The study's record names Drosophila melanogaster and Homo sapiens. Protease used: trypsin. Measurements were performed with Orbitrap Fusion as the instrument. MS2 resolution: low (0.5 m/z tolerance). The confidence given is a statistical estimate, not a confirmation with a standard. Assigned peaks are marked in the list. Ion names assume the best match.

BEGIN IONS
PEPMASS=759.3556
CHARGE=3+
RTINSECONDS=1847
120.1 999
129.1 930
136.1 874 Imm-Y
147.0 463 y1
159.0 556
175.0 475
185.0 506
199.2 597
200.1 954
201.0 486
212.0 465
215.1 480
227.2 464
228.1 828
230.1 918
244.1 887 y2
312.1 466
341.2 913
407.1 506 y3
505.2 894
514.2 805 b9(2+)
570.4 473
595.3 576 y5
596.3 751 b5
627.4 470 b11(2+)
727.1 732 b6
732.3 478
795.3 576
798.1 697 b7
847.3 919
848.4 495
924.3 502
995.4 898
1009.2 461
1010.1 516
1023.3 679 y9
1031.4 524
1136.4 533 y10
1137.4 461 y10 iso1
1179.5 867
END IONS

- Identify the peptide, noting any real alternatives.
  HDNNDMAQTLLDDVVTSYPK (confidence 99%)

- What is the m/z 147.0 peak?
  The ion observed at m/z 147.0 is y1. It represents the last residue (K), charge 1+.

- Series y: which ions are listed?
  y1, y2, y3, y5, y9 and y10.

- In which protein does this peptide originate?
  rRNA biogenesis protein RRP5 (Rrp5, Q9VC94, Drosophila melanogaster), residues 1334 to 1353.